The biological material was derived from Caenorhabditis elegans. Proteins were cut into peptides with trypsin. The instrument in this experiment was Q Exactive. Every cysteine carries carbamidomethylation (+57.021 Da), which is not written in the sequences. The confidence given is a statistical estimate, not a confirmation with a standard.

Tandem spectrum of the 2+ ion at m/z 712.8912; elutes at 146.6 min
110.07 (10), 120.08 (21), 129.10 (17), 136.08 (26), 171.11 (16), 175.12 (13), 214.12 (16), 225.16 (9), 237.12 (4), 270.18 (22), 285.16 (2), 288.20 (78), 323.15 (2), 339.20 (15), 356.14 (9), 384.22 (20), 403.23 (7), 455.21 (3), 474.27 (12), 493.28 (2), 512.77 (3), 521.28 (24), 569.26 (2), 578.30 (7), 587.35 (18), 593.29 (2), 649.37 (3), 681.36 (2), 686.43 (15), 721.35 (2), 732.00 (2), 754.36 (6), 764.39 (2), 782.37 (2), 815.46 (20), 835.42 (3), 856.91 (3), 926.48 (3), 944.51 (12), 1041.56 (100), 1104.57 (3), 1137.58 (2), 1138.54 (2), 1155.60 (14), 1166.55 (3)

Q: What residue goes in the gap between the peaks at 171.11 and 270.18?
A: The residue mass of valine (V) is 99.07, which matches the gap of 99.07.

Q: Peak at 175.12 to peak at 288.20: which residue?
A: The gap is 113.08, which matches leucine or isoleucine (L/I), residue mass 113.08.

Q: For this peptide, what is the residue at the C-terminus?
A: Arginine, symbol R.

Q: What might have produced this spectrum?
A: LGVNPEEVLADLR
Certainty: 99%

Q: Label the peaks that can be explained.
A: 175.12 (y1); 288.20 (y2); 403.23 (y3); 474.27 (y4); 587.35 (y5); 686.43 (y6); 815.46 (y7); 944.51 (y8); 1041.56 (y9); 521.28 (y9²⁺); 1155.60 (y10); 578.30 (y10²⁺); 171.11 (b2); 270.18 (b3); 384.22 (b4); 1137.58 (b11); 512.77 (y9-NH3²⁺); 593.29 (b6-NH3); 721.35 (b7-H2O); 214.12 (int. VN); 356.14 (int. PEE); 455.21 (int. PEEV)